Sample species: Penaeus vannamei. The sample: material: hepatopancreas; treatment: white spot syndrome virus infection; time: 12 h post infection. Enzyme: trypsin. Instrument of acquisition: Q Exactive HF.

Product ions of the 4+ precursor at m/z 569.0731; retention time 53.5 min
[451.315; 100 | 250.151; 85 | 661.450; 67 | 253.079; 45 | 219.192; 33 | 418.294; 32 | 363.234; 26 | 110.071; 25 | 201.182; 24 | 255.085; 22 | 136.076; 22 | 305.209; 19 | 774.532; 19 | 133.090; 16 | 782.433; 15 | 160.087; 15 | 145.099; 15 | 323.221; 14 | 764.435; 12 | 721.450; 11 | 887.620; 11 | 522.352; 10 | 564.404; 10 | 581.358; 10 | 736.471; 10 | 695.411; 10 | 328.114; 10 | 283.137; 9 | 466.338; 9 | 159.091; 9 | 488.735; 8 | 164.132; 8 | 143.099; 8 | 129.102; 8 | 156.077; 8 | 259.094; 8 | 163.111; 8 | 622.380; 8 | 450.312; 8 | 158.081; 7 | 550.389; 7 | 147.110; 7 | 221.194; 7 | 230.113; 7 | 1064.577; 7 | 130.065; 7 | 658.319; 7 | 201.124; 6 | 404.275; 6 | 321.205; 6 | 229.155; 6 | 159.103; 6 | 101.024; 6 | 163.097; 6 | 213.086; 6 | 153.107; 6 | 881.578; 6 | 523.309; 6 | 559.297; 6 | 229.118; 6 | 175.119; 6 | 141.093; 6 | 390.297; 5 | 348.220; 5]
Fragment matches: 451.32 y1+ +K(itraq8), 550.39 y2+ +V, 721.45 y5+ +GGG, 418.29 b1+ +(itraq8)-L, 581.36 b2+ +Y, 695.41 b4+ +GG, 782.43 b5+ +S, 1064.58 b8+ +PAN, 523.31 y8-NH3++, 764.44 b5-H2O+, 390.30 a1+, 283.14 internal PAN, 658.32 internal PANFLD, 136.08 immonium Y
Peptide call: (itraq8)-LYGGSPANFLDLGGGVK(itraq8) 99%
Calculated monoisotopic mass: 2272.2677 Da | Error: -1.9 ppm | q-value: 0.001 | Source protein: Succinate--CoA ligase [GDP-forming] subunit beta, mitochondrial (C7M84_020658, A0A423U904) | Position in protein: 314-330 | Residues whose order the peaks leave open: P6-N8, F9-L12